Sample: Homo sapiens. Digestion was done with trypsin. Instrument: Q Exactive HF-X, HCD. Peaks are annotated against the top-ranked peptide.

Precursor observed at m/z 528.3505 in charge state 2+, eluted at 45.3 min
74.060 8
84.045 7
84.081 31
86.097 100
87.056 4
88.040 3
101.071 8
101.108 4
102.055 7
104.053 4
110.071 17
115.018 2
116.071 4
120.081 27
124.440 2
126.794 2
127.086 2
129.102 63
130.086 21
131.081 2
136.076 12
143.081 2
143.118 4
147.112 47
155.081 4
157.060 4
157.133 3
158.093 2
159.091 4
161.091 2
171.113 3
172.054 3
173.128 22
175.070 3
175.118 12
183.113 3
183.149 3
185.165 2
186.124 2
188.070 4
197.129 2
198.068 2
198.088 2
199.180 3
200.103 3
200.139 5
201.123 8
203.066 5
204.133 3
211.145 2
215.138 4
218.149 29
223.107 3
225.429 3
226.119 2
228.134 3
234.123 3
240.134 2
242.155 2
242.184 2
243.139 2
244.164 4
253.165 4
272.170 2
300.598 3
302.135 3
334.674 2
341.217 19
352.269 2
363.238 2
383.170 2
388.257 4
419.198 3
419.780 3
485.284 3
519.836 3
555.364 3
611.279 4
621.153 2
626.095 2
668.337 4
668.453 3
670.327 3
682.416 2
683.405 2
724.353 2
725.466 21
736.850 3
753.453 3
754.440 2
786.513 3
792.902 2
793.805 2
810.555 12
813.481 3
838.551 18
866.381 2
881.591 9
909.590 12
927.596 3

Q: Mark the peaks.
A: 147.112 y1; 218.149 y2; 388.257 y4; 786.513 y8; 555.364 b5; 668.453 b6; 725.466 b7; 363.238 b7(2+); 838.551 b8; 419.780 b8(2+); 909.590 b9; 129.102 y1-18; 130.086 y1-17; 200.139 y2-18; 201.123 y2-17; 253.165 b2-17; 810.555 a8; 881.591 a9; 519.836 precursor-17(2+); 74.060 imm T; 84.081 imm K-17; 86.097 imm L/I; 101.108 imm K

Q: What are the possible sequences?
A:
1) LRALTLGLAK [near certain, 98%]

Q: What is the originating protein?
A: Protein PAXX (PAXX, Q9BUH6), residues 121 to 130.

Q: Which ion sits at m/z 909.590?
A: The annotation at m/z 909.590 is b9, which stands for the first 9 residues (LRALTLGLA), charge 1+.

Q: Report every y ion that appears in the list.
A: y1, y2, y4 and y8.